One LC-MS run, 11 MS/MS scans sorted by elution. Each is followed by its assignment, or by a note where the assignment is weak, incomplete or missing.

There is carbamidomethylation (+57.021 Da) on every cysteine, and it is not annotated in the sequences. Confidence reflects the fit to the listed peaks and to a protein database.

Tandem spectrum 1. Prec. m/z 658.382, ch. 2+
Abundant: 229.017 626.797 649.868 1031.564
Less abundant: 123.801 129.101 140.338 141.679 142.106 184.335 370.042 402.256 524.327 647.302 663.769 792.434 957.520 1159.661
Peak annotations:
792.434	y8
1031.564	y11
1159.661	y12
524.327	b5
649.868	precursor-NH3 2+
Match: RKPAAPPPSPAAR
Confidence: 90%
Mods: none | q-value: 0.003 | Source protein: Centrosomal protein of 170 kDa protein B (CEP170B, Q9Y4F5)

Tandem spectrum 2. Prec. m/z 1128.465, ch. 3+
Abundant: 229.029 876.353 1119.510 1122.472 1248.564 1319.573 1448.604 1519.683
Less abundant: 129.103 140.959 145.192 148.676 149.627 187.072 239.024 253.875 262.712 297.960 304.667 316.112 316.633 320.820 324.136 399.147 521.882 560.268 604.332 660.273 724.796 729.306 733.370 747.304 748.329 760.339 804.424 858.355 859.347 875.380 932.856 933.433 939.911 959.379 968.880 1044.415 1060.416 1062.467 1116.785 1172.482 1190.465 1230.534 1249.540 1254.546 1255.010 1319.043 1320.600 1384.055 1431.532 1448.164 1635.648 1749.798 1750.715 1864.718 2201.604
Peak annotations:
604.332	y5
733.370	y6
804.424	y7
1119.510	y10
560.268	y10 2+
1248.564	y11
1319.573	y12
1519.683	y14
760.339	y14 2+
1749.798	y16
875.380	y16 2+
939.911	y17 2+
1254.546	y23 2+
1319.043	y24 2+
187.072	b2
747.304	b7
876.353	b8
1190.465	b11
660.273	b12 2+
724.796	b13 2+
1864.718	b17
932.856	b17 2+
129.103	y1-H2O
1230.534	y11-H2O
729.306	b7-H2O
858.355	b8-H2O
859.347	b8-NH3
1044.415	b10-H2O
1172.482	b11-H2O
1431.532	b13-NH3
959.379	b18-H2O 2+
1122.472	precursor-H2O 3+
316.112	internal-EEG
Match: EGSSEKEEGEQEEGETEAEAEGEEAEAKEEK
Confidence: 99%
Mods: none | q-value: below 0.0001 | Source protein: Neurofilament medium polypeptide (NEFM, P07197)

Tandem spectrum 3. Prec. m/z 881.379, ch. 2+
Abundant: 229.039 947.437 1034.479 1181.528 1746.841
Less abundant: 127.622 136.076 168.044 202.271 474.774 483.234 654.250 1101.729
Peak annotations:
947.437	y8
1034.479	y9
1181.528	y10
136.076	imm Y
Match: YSESNFSVDDQDLSR
Confidence: 60%

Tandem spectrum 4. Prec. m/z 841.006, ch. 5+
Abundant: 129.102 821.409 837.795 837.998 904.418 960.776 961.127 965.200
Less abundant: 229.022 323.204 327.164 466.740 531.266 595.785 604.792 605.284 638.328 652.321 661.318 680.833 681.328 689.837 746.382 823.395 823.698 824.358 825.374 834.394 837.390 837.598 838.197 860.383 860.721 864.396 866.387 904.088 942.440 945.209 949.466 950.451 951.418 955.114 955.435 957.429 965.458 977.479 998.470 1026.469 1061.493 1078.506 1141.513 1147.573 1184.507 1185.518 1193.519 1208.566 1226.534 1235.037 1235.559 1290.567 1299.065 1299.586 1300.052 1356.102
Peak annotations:
821.409	y7
950.451	y8
1078.506	y9
1193.519	y10
661.318	y11 2+
957.429	y16 2+
1184.507	y20 2+
1235.037	y21 2+
823.698	y21 3+
1299.065	y22 2+
866.387	y22 3+
904.088	y23 3+
960.776	y25 3+
998.470	y26 3+
1208.566	b11
604.792	b11 2+
689.837	b13 2+
746.382	b14 2+
129.102	y1-H2O
605.284	y5-H2O
1061.493	y9-NH3
824.358	y14-H2O 2+
1226.534	y21-NH3 2+
1290.567	y22-NH3 2+
327.164	b3-H2O
466.740	b9-H2O 2+
531.266	b10-H2O 2+
595.785	b11-H2O 2+
652.321	b12-H2O 2+
680.833	b13-H2O 2+
681.328	b13-NH3 2+
837.390	precursor-H2O 5+
837.598	precursor-NH3 5+
323.204	internal-KPP
837.795	precursor-NH3 5+ isotope
837.998	precursor-NH3 5+ 2nd isotope
838.197	precursor-NH3 5+ 3rd isotope
904.418	y23 3+ isotope
Match: ESKPPKPADEEIGIIQTSTEHTFSEQKDQEPTTDM(ox)LK
Confidence: 90%
Mods: oxidation on M35 | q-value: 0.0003 | Source protein: Microtubule-associated protein 2 (MAP2, P11137)

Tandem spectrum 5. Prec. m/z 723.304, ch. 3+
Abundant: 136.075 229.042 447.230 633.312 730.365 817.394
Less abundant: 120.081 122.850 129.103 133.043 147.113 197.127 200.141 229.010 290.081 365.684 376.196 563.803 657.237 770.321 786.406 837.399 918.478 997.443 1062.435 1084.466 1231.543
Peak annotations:
376.196	y4
447.230	y5
633.312	y6
730.365	y7
365.684	y7 2+
817.394	y8
657.237	b5
770.321	b6
1062.435	b8
290.081	internal-EC
133.043	imm C(cam)
136.075	imm Y
Match: ADHWM(ox)LYECESPWAGGSR
Confidence: 90%
Mods: oxidation on M5 | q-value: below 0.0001 | Source protein: Acyl-coenzyme A thioesterase 8 (ACOT8, O14734)

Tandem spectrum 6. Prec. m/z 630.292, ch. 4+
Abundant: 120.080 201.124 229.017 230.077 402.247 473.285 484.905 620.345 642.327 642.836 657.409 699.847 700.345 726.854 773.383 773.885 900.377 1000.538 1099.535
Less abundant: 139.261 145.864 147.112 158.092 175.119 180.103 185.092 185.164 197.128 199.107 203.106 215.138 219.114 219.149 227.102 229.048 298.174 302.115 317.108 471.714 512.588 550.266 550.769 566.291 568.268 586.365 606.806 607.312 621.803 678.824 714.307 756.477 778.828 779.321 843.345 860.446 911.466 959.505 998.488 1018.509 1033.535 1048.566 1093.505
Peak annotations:
175.119	y1
402.247	y4
473.285	y5
620.345	y6
317.108	b3
714.307	b12 2+
778.828	b13 2+
843.345	b14 2+
900.377	b15 2+
158.092	y1-NH3
568.268	b10-NH3 2+
120.080	imm F
Match: SNDISIHHFTCDEENVFAAVGR
Confidence: 90%
Mods: only the fixed ones | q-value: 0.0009 | Source protein: WD repeat-containing protein 41 (WDR41, Q9HAD4)
Another precursor seems to contribute: GGDLFDAITSTNKYTER [z=3] - b3 230.077, y7 911.466, y8 998.488, y9 1099.535

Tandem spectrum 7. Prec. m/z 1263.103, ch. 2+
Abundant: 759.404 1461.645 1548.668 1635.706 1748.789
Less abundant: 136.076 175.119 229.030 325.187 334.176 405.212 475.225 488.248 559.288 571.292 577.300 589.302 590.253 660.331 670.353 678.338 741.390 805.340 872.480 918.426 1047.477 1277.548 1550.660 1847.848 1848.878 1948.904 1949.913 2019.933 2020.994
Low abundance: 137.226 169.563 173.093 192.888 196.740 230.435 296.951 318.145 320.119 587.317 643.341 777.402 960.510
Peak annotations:
175.119	y1
475.225	y4
590.253	y5
805.340	y7
918.426	y8
1047.477	y9
1277.548	y11
1461.645	y13
1548.668	y14
1635.706	y15
1748.789	y16
1847.848	y17
1948.904	y18
2019.933	y19
334.176	b3
405.212	b4
577.300	b6
678.338	b7
777.402	b8
488.248	b5-H2O
559.288	b6-H2O
660.331	b7-H2O
759.404	b8-H2O
872.480	b9-H2O
173.093	internal-AT
136.076	imm Y
1949.913	y18 isotope
Match: GLYATATVISSPSTEELSQDQGDR
Confidence: 99%
Mods: none | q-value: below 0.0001 | Source protein: Rap guanine nucleotide exchange factor 2 (RAPGEF2, Q9Y4G8)

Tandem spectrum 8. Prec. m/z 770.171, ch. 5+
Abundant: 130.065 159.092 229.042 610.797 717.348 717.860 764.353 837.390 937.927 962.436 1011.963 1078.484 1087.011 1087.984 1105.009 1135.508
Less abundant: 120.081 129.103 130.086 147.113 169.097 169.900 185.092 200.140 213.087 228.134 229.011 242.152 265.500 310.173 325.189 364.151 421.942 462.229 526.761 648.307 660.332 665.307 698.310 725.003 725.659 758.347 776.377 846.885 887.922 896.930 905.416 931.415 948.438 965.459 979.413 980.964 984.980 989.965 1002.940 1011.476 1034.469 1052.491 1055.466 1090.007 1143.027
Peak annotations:
147.113	y1
837.390	y9
887.922	y17 2+
931.415	y18 2+
980.964	y19 2+
1087.011	y21 2+
725.003	y21 3+
185.092	b2
1052.491	b11
526.761	b11 2+
610.797	b13 2+
660.332	b14 2+
717.348	b15 2+
129.103	y1-H2O
130.086	y1-NH3
665.307	y7-H2O
1078.484	y21-NH3 2+
984.980	b20-NH3 2+
120.081	imm F
159.092	imm W
Match: SPSPTVHASSTPAVNIQPDVSGGWDWHAKPGGFGMGSK
Confidence: 90%
Mods: none | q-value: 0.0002 | Source protein: Auxilin (DNAJC6, O75061)

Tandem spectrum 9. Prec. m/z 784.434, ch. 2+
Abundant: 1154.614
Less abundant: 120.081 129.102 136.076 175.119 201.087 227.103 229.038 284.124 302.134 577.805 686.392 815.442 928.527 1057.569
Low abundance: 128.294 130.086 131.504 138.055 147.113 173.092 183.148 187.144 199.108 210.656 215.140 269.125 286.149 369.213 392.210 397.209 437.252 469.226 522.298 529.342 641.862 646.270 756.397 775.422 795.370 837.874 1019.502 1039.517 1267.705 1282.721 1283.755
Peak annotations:
175.119	y1
529.342	y4
775.422	y6
1282.721	y11
641.862	y11 2+
286.149	b2
1039.517	b9
269.125	b2-NH3
Match: ERPPTVIMDLIQR
Confidence: 90%
Mods: none | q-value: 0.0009 | Source protein: Serine/threonine-protein kinase TAO2 (TAOK2, Q9UL54)
Another precursor seems to contribute: AETLPEIEAQLAQR [z=2] - b2 201.087, b3 302.134, y6 686.392, y7 815.442, y9 1057.569, y10 1154.614, y11 1267.705

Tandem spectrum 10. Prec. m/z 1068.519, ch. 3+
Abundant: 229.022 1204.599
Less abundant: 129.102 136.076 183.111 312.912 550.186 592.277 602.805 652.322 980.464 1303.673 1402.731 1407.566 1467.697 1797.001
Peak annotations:
1204.599	y11
602.805	y11 2+
1303.673	y12
1402.731	y13
1797.001	y17
592.277	b5
1407.566	b11
129.102	y1-H2O
136.076	imm Y
Match: INSNYEFCDTYPAIIVVPTSVKDDDLSK
Confidence: 60%

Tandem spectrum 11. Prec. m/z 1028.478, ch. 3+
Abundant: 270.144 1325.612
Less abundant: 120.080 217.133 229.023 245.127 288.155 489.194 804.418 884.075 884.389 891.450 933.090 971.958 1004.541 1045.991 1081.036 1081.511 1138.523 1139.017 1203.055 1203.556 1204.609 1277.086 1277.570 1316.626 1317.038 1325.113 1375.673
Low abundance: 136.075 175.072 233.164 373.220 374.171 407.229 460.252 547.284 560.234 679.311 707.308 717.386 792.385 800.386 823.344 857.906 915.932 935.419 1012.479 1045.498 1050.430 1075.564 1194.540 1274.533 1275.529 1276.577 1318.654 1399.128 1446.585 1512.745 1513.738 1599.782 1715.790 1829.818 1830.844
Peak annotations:
373.220	y3
460.252	y4
547.284	y5
717.386	y7
804.418	y8
891.450	y9
1004.541	y10
1075.564	y11
1318.654	y13
1375.673	y14
1512.745	y15
1599.782	y16
800.386	y16 2+
857.906	y17 2+
1829.818	y18
971.958	y19 2+
1045.498	y20 2+
1138.523	y22 2+
1203.055	y23 2+
1276.577	y24 2+
1325.113	y25 2+
175.072	b2
288.155	b3
1194.540	y23-NH3 2+
270.144	b3-H2O
217.133	internal-FP-CO
245.127	internal-FP
374.171	internal-PFE
489.194	internal-PFED
560.234	internal-PFEDA
707.308	internal-PFEDAF
120.080	imm F
1045.991	y20 2+ isotope
1139.017	y22 2+ isotope
1513.738	y15 isotope
Match: SSLFPFEDAFLDDSHGDQALSSGLSSPTR
Confidence: 99%
Mods: none | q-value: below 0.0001 | Source protein: Isoform 2 of Cytoplasmic polyadenylation element-binding protein 3 (CPEB3, Q8NE35-2)

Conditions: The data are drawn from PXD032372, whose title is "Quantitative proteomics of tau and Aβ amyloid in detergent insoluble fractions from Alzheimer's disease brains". The sample was taken from Homo sapiens. Experimental condition: material: frontal cortex; clinical group: Alzheimer's disease. Protease for the digest: trypsin. Fragmentation: HCD; instrument: Orbitrap Eclipse.